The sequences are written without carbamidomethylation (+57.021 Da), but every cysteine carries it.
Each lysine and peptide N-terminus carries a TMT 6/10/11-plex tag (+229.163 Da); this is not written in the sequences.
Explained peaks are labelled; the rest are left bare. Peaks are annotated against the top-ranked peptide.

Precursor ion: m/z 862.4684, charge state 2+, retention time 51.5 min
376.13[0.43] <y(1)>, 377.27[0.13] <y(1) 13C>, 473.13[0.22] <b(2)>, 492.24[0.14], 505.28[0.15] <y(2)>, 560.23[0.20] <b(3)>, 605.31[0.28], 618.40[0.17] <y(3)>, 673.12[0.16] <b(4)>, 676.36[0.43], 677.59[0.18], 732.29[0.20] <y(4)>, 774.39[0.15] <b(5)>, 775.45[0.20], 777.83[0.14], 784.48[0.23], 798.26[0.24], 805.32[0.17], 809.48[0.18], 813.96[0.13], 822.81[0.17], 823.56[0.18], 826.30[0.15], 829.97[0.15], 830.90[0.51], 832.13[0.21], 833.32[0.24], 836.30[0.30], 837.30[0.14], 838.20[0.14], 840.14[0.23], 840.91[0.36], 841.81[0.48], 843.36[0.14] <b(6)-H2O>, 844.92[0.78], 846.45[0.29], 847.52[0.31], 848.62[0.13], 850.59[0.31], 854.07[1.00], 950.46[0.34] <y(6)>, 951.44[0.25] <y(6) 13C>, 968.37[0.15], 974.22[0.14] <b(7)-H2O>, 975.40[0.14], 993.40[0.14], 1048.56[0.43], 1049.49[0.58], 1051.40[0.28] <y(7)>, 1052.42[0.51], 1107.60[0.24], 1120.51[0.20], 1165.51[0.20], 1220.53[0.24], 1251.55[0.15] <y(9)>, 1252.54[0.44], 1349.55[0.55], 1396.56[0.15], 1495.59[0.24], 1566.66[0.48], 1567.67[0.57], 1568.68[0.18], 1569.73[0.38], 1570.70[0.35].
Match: NESLTSMNLEK (confident)
Molecular formula: C67[13C]8H128N16[15N]2O25S
Precursor error: -0.3 ppm
Share of listed intensity explained: 18%
Bond coverage: 8 of 10
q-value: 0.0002
Precursor neutral mass: 1722.922 Da
Order not fixed by the main ion series: N1-E2, S6-M7

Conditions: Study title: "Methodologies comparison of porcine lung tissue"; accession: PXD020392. The sample was taken from Sus scrofa domesticus. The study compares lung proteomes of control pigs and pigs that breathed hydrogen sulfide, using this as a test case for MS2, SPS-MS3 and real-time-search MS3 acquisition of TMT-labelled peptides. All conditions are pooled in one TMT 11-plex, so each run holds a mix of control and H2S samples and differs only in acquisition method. Sample conditions: material: lung tissue; tmt mix: control and hydrogen sulfide inhalation lung samples; fraction: fraction 4. Proteolysis was carried out with trypsin. Mass spectrometer: Orbitrap Fusion Lumos. Fragmentation method: CID. Fragments were measured at unit resolution, so match them within 0.5 m/z.